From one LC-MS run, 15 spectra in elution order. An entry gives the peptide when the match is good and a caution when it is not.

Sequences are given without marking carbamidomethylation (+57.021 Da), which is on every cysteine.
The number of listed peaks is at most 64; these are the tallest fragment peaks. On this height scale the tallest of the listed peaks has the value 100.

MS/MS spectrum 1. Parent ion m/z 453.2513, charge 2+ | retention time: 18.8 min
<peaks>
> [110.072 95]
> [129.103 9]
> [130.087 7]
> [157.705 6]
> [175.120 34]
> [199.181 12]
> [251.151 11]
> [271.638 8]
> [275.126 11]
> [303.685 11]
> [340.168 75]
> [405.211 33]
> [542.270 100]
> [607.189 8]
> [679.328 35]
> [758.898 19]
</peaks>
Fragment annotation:
  175.120 y1 +R
  405.211 y3 +TE
  542.270 y4 +H
  271.638 y4^2
  679.328 y5 +H
  340.168 y5^2
  251.151 b4^2
  199.181 a2
  275.126 internal HH
  110.072 Imm-H
Ranked matches:
1) LLHHTER [confident]
Monoisotopic mass: 904.4879 Da
Cleavages seen: 4 of 6

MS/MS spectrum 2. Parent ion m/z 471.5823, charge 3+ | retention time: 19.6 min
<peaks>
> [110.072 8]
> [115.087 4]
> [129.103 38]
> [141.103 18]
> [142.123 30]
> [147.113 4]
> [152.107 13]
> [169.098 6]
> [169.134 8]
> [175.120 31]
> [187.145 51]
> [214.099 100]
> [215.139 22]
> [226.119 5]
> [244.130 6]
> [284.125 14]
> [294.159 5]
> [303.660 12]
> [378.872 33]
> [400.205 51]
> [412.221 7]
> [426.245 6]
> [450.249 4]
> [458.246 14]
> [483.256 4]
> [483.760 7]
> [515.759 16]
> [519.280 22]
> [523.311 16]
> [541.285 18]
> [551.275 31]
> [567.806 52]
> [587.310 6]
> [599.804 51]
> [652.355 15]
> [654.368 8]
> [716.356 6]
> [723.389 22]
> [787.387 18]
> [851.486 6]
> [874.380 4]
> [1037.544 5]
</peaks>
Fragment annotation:
  175.120 y1 +R
  450.249 y3 +M(ox)K
  587.310 y4 +H
  294.159 y4^2
  716.356 y5 +E
  787.387 y6 +A
  458.246 y7^2 +K
  515.759 y8^2 +D
  551.275 y9^2 +A
  599.804 y10^2 +P
  400.205 y10^3
  215.139 b2 +LT
  523.311 y4-CH4SO
  652.355 y5-CH4SO
  723.389 y6-CH4SO
  851.486 y7-CH4SO
  426.245 y7-CH4SO^2
  483.760 y8-CH4SO^2
  1037.544 y9-CH4SO
  519.280 y9-CH4SO^2
  567.806 y10-CH4SO^2
  187.145 a2
  284.125 internal PAD
  412.221 internal PADK
  483.256 internal PADKA
  110.072 Imm-H
Ranked matches:
1) LTPADKAEHM(ox)KR [confident]
Monoisotopic mass: 1411.7242 Da
Cleavages seen: 9 of 11

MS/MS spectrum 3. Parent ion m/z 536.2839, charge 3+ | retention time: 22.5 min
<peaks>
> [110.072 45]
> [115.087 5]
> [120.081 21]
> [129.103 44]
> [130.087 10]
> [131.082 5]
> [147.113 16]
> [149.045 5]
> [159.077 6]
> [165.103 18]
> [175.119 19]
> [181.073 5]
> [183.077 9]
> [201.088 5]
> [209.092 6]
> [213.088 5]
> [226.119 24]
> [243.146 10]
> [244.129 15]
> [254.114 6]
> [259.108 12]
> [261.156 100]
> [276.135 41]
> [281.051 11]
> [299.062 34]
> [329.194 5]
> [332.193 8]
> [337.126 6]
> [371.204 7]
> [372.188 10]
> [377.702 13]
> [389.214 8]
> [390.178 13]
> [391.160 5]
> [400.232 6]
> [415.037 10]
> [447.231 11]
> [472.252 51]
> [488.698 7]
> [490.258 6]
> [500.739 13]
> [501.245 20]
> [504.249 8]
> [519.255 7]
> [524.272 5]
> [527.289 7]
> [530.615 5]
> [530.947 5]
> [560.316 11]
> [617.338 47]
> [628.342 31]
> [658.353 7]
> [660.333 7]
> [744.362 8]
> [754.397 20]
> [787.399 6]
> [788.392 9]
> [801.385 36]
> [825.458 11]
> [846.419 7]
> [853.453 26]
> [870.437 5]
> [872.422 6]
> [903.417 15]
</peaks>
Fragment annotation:
  175.119 y1 +R
  447.231 y4 +GSQ
  560.316 y5 +L
  617.338 y6 +G
  754.397 y7 +H
  377.702 y7^2
  490.258 y9^2 +PQ
  628.342 b5
  853.453 b7 +PQ
  524.272 b9^2 +HG
  825.458 a7
  530.615 precursor-NH3^3
  110.072 Imm-H
  530.947 precursor-NH3^3 iso1
Ranked matches:
1) QRLTEPQHGLGSQR [fairly confident]
Monoisotopic mass: 1605.8336 Da
Cleavages seen: 6 of 13

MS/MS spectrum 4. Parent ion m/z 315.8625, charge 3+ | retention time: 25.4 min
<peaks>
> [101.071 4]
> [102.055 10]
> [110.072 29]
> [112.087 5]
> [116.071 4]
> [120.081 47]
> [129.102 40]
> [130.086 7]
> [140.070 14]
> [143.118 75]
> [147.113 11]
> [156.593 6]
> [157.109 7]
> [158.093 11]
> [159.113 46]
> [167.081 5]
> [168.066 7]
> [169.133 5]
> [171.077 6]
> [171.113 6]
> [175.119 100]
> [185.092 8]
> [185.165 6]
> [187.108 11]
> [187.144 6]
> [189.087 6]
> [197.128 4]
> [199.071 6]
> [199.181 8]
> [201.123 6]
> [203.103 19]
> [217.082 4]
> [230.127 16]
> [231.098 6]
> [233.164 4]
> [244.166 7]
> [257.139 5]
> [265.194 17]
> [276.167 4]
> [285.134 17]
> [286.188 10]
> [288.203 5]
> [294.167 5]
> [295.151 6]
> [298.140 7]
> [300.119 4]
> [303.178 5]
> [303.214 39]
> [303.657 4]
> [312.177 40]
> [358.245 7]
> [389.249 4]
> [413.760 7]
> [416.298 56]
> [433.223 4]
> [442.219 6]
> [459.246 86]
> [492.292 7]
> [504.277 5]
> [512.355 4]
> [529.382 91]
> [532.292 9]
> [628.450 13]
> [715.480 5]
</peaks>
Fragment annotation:
  175.119 y1 +R
  303.214 y2 +K
  416.298 y3 +I
  529.382 y4 +L
  265.194 y4^2
  628.450 y5 +V
  715.480 y6 +S
  358.245 y6^2
  231.098 b2 +TE
  157.109 y1-H2O
  158.093 y1-NH3
  286.188 y2-NH3
  512.355 y4-NH3
  413.760 y7-H2O^2
  300.119 b3-H2O
  203.103 a2
  102.055 Imm-E
  112.087 Imm-R-NH3
Ranked matches:
1) TESVLIKR [confident]
Monoisotopic mass: 944.5655 Da
Cleavages seen: 6 of 7

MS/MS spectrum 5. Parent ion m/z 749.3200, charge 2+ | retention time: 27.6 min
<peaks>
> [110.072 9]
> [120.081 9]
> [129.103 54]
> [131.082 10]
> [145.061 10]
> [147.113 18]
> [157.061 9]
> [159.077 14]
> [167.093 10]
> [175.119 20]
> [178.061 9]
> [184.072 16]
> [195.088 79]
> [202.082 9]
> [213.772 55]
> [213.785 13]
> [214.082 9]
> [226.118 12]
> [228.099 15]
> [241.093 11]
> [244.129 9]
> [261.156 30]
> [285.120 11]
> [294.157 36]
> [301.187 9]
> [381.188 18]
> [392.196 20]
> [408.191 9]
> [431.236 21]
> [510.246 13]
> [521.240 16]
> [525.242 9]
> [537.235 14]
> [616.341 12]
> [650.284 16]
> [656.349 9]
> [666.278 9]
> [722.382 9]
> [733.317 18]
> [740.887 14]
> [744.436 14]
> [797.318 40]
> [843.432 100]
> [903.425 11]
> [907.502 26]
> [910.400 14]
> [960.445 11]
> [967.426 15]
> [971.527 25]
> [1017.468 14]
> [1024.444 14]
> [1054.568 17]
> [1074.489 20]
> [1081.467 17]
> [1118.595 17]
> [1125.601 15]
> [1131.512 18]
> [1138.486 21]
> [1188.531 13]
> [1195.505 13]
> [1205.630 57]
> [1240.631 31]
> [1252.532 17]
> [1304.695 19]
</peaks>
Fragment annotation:
  147.113 y1 +K
  261.156 y2 +N
  408.191 y3 +M(ox)
  537.235 y4 +E
  666.278 y5 +E
  797.318 y6 +M
  910.400 y7 +L
  967.426 y8 +G
  1024.444 y9 +G
  1081.467 y10 +G
  1138.486 y11 +G
  1195.505 y12 +G
  1252.532 y13 +G
  159.077 b2 +AS
  129.103 y1-H2O
  244.129 y2-NH3
  733.317 y6-CH4SO
  903.425 y8-CH4SO
  960.445 y9-CH4SO
  1017.468 y10-CH4SO
  1074.489 y11-CH4SO
  1131.512 y12-CH4SO
  1188.531 y13-CH4SO
  228.099 b3-H2O
  285.120 b4-H2O
  131.082 a2
  184.072 internal SGG-H2O
  202.082 internal SGG
Ranked matches:
1) ASSGGGGGGLMEEM(ox)NK [tentative]
2) ASSGGGGGGLM(ox)EEMNK [tentative]
Likely co-fragmented peptide: KQDAFYKEQLAR (2+, m/z 748.90): y1 175.119, y5 616.341, y6 744.436, y7 907.502, y8 1054.568, y9 1125.601, y10 1240.631

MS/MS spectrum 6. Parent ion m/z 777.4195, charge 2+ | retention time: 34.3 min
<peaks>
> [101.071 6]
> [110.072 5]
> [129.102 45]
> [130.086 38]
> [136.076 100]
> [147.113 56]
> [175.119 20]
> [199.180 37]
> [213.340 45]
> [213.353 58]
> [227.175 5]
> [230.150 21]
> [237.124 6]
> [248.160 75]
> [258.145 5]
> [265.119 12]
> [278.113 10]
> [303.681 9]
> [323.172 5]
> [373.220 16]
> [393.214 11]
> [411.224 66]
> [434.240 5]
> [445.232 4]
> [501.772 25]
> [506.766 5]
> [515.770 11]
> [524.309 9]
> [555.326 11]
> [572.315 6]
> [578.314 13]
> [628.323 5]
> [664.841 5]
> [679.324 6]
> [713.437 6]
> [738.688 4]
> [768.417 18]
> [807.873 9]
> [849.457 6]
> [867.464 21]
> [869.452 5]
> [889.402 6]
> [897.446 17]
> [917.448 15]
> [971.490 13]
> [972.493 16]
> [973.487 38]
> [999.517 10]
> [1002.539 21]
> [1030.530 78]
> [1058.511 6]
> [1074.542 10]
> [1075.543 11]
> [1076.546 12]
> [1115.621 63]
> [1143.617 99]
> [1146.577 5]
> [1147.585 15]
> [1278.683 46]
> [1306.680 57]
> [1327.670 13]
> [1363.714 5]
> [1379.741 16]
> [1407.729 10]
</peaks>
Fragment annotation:
  147.113 y1 +K
  248.160 y2 +T
  411.224 y3 +Y
  524.309 y4 +I
  999.517 y8
  578.314 y9^2 +R
  1327.670 y11 +GD
  227.175 b2 +LI
  555.326 b5 +GDR
  867.464 b8 +PNT
  434.240 b8^2
  1030.530 b9 +Y
  515.770 b9^2
  1143.617 b10 +I
  572.315 b10^2
  1306.680 b11 +Y
  1407.729 b12 +T
  129.102 y1-H2O
  130.086 y1-NH3
  230.150 y2-H2O
  393.214 y3-H2O
  849.457 b8-H2O
  506.766 b9-H2O^2
  199.180 a2
  1002.539 a9
  1115.621 a10
  1278.683 a11
  1379.741 a12
  768.417 precursor-H2O^2
  237.124 internal TY-CO
  265.119 internal TY
  136.076 Imm-Y
Ranked matches:
1) LIGDRPNTYIYTK [confident]
Monoisotopic mass: 1552.8249 Da
Cleavages seen: 8 of 12

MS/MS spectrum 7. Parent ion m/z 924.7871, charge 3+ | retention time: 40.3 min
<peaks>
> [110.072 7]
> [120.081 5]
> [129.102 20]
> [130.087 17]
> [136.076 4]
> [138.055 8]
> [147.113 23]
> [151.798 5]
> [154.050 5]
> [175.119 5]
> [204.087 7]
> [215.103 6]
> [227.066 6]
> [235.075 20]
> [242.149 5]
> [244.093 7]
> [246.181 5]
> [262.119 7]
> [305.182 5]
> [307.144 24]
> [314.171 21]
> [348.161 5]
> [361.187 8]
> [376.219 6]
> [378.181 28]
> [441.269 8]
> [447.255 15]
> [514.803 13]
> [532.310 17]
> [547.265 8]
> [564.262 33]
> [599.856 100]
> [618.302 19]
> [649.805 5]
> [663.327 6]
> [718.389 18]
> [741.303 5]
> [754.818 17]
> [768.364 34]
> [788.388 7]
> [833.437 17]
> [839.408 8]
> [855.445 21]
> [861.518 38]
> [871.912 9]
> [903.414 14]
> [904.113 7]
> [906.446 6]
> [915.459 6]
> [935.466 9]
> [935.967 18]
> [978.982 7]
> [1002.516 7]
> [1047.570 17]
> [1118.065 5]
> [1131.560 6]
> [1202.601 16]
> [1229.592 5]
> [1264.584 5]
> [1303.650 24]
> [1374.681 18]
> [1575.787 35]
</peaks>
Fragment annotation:
  147.113 y1 +K
  246.181 y2 +V
  532.310 y5 +SQA
  718.389 y6 +W
  855.445 y7 +H
  935.466 y17^2
  978.982 y18^2 +S
  215.103 b2 +VD
  314.171 b3 +V
  903.414 b8
  1229.592 b12
  129.102 y1-H2O
  130.087 y1-NH3
  649.805 b13-H2O^2
  110.072 Imm-H
  136.076 Imm-Y
  935.967 y17^2 iso1
Ranked matches:
1) VDVYTTHSPAGTSVQNM(ox)LHWSQAVK [fairly confident]
Monoisotopic mass: 2771.3337 Da
Cleavages seen: 10 of 24

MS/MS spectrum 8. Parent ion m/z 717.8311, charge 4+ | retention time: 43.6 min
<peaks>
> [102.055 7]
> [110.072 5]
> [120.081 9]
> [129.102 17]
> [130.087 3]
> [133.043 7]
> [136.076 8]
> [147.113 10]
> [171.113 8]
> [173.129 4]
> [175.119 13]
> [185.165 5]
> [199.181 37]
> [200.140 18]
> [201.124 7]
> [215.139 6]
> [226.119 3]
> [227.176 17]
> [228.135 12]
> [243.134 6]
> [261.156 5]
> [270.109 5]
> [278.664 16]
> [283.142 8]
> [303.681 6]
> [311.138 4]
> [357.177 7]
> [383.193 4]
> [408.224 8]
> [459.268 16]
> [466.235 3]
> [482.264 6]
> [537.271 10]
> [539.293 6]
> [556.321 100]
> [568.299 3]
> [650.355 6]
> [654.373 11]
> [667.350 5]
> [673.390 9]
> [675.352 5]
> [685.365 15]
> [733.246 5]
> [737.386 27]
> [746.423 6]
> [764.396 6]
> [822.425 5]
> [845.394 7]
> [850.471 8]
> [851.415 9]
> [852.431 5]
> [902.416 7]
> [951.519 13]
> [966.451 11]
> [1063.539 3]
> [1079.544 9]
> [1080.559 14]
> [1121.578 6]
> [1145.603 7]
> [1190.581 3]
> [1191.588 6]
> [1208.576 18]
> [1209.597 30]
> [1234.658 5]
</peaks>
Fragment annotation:
  175.119 y1 +R
  459.268 y4 +GQV
  556.321 y5 +P
  278.664 y5^2
  685.365 y6 +E
  845.394 y7 +C
  902.416 y8 +G
  171.113 b2 +IG
  1234.658 b11
  539.293 y5-NH3
  667.350 y6-H2O
  383.193 b4-H2O
  482.264 b5-H2O
  283.142 internal PGQ
  102.055 Imm-E
  110.072 Imm-H
  120.081 Imm-F
  133.043 Imm-C(cam)
Ranked matches:
1) IGETVLSFHIHPGSDTCDGCEPGQVR [fairly confident]
Monoisotopic mass: 2867.2967 Da
Cleavages seen: 8 of 25
Likely co-fragmented peptide: NIEIDSPYEISR (2+, m/z 718.36): b2 228.135, b3 357.177, y6 764.396, y8 966.451, y9 1079.544, y10 1208.576

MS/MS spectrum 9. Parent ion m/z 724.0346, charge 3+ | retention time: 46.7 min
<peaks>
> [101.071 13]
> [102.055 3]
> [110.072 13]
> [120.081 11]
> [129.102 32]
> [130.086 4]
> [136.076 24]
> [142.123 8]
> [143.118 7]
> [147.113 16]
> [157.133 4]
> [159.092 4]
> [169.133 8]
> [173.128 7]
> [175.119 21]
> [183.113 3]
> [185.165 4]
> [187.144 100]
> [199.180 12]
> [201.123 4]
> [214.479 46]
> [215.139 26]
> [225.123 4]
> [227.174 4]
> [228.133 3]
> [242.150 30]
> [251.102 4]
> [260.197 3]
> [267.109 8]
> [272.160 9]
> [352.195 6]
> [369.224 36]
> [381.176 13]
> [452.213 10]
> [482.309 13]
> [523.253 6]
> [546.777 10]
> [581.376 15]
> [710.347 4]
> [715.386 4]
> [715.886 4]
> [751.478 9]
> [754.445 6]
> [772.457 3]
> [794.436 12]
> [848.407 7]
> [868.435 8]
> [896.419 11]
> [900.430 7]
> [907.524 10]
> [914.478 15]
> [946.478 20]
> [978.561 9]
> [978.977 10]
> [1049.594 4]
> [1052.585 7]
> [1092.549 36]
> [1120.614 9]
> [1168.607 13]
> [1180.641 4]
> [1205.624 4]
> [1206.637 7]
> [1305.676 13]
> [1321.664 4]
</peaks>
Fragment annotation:
  175.119 y1 +R
  369.224 y3 +PP
  482.309 y4 +L
  581.376 y5 +V
  751.478 y7 +GL
  1168.607 y11
  1305.676 y12 +H
  900.430 y16^2
  215.139 b2 +TI
  272.160 b3 +G
  352.195 y3-NH3
  868.435 y16-CH4SO^2
  187.144 a2
  110.072 Imm-H
Ranked matches:
1) TIGVM(ox)TM(ox)VHGDNMGLVLPPR [fairly confident]
Monoisotopic mass: 2169.0745 Da
Cleavages seen: 10 of 19

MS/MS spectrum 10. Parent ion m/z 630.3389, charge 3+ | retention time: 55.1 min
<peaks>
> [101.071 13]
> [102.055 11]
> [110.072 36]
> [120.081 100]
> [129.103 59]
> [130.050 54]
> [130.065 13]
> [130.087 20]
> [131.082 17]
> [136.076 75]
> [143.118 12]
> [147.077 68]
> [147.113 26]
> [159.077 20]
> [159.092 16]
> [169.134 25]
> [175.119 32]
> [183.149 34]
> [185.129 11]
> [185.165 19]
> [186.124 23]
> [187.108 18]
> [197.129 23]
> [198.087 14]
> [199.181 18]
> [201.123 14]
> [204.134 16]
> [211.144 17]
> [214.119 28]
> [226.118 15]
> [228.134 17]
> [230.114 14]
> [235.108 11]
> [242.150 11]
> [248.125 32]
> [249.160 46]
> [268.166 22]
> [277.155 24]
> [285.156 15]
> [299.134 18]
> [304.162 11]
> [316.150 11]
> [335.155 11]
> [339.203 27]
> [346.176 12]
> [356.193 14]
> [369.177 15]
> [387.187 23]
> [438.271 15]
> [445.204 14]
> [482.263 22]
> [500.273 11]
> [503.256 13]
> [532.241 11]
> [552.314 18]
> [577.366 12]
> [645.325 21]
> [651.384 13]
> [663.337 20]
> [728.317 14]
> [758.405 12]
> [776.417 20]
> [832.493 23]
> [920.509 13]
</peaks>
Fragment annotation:
  147.077 y1 +Q
  248.125 y2 +T
  335.155 y3 +S
  277.155 b2 +IY
  663.337 b6
  776.417 b7 +L
  130.050 y1-NH3
  230.114 y2-H2O
  445.204 y4-H2O
  346.176 b3-H2O
  645.325 b6-H2O
  758.405 b7-H2O
  249.160 a2
  242.150 internal VAA
  268.166 internal PVA
  285.156 internal AVN
  316.150 internal SVE
  339.203 internal PVAA
  356.193 internal AAVN
  387.187 internal SVEA
  438.271 internal PVAAV
  552.314 internal PVAAVN
  101.071 Imm-Q
  102.055 Imm-E
  136.076 Imm-Y
Ranked matches:
1) IYSVEALPVAAVNVQSTQ [fairly confident]
Monoisotopic mass: 1887.9942 Da
Cleavages seen: 6 of 17

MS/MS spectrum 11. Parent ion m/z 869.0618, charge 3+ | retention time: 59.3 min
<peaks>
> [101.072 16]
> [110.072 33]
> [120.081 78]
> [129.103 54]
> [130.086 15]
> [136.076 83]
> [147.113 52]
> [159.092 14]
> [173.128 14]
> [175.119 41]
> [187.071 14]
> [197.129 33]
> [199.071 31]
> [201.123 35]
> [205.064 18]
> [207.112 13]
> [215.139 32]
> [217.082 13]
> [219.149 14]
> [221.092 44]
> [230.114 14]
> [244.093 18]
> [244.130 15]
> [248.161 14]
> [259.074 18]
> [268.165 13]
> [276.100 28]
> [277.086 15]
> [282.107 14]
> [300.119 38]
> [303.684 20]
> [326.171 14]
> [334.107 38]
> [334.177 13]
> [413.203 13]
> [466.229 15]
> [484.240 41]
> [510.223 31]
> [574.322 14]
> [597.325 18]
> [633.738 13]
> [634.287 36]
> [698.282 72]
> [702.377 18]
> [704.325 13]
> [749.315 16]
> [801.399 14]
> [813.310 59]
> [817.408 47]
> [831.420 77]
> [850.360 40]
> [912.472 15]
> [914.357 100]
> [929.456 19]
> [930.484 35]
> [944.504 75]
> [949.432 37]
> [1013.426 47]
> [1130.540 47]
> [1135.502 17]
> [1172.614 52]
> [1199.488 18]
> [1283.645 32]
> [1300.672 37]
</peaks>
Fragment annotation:
  147.113 y1 +K
  248.161 y2 +T
  510.223 y4 +M(ox)D
  698.282 y6 +GM
  813.310 y7 +D
  914.357 y8 +T
  1013.426 y9 +V
  1199.488 y11 +GE
  221.092 b2 +YG
  334.177 b3 +L
  817.408 b8
  930.484 b9 +I
  129.103 y1-H2O
  130.086 y1-NH3
  634.287 y6-CH4SO
  749.315 y7-CH4SO
  850.360 y8-CH4SO
  949.432 y9-CH4SO
  912.472 b9-H2O
  268.165 internal GLP
  282.107 internal PDS-H2O
  300.119 internal PDS
  326.171 internal LPD
  334.107 internal EM(ox)G
  413.203 internal LPDS
  484.240 internal PDSLA
  597.325 internal PDSLAI
  136.076 Imm-Y
Ranked matches:
1) YGLPDSLAILSEM(ox)GEVTDGMM(ox)DTK [fairly confident]
Monoisotopic mass: 2604.1645 Da
Cleavages seen: 12 of 23

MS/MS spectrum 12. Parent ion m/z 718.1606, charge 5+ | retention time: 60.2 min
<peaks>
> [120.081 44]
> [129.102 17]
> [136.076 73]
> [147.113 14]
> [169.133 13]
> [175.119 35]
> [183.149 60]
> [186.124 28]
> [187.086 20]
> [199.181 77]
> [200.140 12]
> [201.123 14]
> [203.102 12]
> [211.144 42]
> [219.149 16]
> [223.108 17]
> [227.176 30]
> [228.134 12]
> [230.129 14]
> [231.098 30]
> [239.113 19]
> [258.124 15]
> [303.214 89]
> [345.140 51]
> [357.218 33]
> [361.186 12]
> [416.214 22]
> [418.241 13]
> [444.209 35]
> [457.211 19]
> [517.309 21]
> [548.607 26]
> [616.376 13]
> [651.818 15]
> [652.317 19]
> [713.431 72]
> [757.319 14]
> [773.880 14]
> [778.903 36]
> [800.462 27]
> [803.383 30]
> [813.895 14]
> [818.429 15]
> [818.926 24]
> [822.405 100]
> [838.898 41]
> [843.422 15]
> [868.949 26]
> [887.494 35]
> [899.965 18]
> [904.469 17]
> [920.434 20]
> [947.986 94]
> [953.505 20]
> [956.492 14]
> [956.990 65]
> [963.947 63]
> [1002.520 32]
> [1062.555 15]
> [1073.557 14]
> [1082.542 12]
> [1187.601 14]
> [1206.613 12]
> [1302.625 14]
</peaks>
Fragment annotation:
  175.119 y1 +R
  303.214 y2 +K
  418.241 y3 +D
  517.309 y4 +V
  616.376 y5 +V
  713.431 y6 +P
  357.218 y6^2
  800.462 y7 +S
  887.494 y8 +S
  1002.520 y9 +D
  1073.557 y10 +A
  1187.601 y11 +N
  1302.625 y12 +D
  651.818 y12^2
  773.880 y14^2 +LM
  822.405 y15^2 +P
  548.607 y15^3
  231.098 b2 +TE
  345.140 b3 +N
  444.209 b4 +V
  813.895 y15-NH3^2
  203.102 a2
  416.214 a4
  183.149 internal PL-CO
  199.181 internal LI-CO
  211.144 internal PL
  227.176 internal LI
  361.186 internal NVF
  457.211 internal PLMD
  120.081 Imm-F
  136.076 Imm-Y
  652.317 y12^2 iso1
Ranked matches:
1) TENVFVDEPLIHATTYIPLMDNADSSPVVDKR [confident]
Monoisotopic mass: 3585.7661 Da
Cleavages seen: 17 of 31

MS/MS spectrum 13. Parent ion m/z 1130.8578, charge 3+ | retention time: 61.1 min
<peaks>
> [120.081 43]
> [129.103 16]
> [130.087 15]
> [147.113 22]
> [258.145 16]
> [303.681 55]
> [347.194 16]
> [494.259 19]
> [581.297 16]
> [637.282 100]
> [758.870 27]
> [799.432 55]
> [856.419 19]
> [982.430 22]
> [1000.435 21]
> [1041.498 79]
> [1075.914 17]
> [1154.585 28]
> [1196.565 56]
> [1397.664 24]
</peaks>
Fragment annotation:
  147.113 y1 +K
  347.194 y3 +AE
  494.259 y4 +F
  581.297 y5 +S
  856.419 y7 +FQ
  1041.498 y9 +GQ
  1154.585 y10 +I
  1397.664 y12 +NE
  1000.435 b9
  129.103 y1-H2O
  130.087 y1-NH3
  258.145 y2-H2O
  982.430 b9-H2O
  637.282 internal PPPTED
  120.081 Imm-F
Ranked matches:
1) AFFGTM(ox)DTLPPPTEDPM(ox)INEIGQFQSFAEK [fairly confident]
Monoisotopic mass: 3389.5472 Da
Cleavages seen: 9 of 29

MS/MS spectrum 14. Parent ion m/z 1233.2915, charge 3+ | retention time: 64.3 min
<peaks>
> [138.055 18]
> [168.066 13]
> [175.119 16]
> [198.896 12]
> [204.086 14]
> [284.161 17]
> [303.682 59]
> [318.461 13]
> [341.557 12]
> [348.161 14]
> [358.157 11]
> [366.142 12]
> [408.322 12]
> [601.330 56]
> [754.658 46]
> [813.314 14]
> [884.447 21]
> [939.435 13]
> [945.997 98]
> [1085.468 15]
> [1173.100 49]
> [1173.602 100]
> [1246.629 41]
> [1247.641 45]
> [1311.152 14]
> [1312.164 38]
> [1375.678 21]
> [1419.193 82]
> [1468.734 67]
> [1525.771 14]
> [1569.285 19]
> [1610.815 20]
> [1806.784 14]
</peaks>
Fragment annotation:
  175.119 y1 +R
  601.330 y5
  884.447 y8 +PAD
  945.997 y17^2
  1173.100 y21^2
  1246.629 y22^2 +F
  1311.152 y23^2 +E
  1375.678 y24^2 +E
  1419.193 y25^2 +S
  1468.734 y26^2 +V
  284.161 b3-H2O
  348.161 internal IM(ox)S
  1173.602 y21^2 iso1
Ranked matches:
1) TSLIM(ox)SLVSEEFPEEVPPRAEEITIPADVTPER [fairly confident]
Monoisotopic mass: 3696.8444 Da
Cleavages seen: 10 of 32

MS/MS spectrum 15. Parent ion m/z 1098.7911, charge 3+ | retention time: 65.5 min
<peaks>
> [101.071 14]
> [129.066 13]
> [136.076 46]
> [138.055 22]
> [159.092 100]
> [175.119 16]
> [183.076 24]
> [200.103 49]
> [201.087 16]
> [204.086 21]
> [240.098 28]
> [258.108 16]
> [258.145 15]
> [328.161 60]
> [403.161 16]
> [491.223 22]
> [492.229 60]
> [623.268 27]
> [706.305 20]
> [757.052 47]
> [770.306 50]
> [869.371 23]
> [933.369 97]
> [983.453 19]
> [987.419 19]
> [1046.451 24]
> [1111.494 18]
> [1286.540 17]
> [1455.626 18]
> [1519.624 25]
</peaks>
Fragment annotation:
  492.229 y4
  623.268 y5 +M
  770.306 y6 +M(ox)
  933.369 y7 +Y
  1046.451 y8 +L
  1519.624 y12
  200.103 b2 +AQ
  328.161 b3 +Q
  491.223 b4 +Y
  987.419 b8
  258.145 y2-H2O
  706.305 y6-CH4SO
  869.371 y7-CH4SO
  1111.494 y9-CH4SO
  1455.626 y12-CH4SO
  183.076 b2-NH3
  201.087 internal AE
  240.098 internal EQ-H2O
  258.108 internal EQ
  101.071 Imm-Q
  136.076 Imm-Y
  159.092 Imm-W
Ranked matches:
1) AQQYYFDAAEAEAWMSEQELYM(ox)MSEEK [fairly confident]
Monoisotopic mass: 3293.3515 Da
Cleavages seen: 10 of 26

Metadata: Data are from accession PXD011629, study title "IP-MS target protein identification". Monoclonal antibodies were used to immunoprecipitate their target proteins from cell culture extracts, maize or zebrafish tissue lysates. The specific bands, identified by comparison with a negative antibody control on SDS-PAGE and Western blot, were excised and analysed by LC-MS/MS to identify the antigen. Conditions of this sample: material: SDS-PAGE gel band of immunoprecipitate; treatment: immunoprecipitation with monoclonal antibody; extract: antibody pull-down, in-gel digest. The digesting enzyme was trypsin. Method used for fragmentation: HCD.